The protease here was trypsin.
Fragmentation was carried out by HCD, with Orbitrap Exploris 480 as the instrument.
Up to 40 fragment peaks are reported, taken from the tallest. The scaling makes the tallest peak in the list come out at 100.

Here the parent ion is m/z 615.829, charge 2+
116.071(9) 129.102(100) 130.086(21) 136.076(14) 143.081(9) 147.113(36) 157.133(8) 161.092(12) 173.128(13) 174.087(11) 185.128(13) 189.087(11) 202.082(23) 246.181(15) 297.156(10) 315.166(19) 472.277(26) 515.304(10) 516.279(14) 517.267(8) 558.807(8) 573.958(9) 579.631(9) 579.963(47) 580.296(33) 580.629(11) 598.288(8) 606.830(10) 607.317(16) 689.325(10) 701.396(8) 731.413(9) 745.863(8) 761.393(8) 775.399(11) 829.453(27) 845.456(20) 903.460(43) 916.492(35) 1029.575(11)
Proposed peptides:
  NSLANMKPEVK (confident, 99%)
Mods: none; Chemical formula: C52H91N15O17S; Intensity explained: 51%; Bond coverage: 8 of 10; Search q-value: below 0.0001; Source protein: OmpA family protein (DWX27_06550, A0A3E4I2T6); Protein positions: 264-274; Species: Bacteroides intestinalis; Measured neutral mass: 1229.643 Da; Order not shown by the fragments: M6-K7, P8-E9
Annotation: 147.113 (y1); 246.181 (y2); 472.277 (y4); 731.413 (y6); 845.456 (y7); 916.492 (y8); 1029.575 (y9); 558.807 (y10^2); 202.082 (b2); 315.166 (b3); 129.102 (y1-H2O); 130.086 (y1-NH3); 297.156 (b3-H2O); 174.087 (a2); 606.830 (precursor-H2O^2); 607.317 (precursor-NH3^2)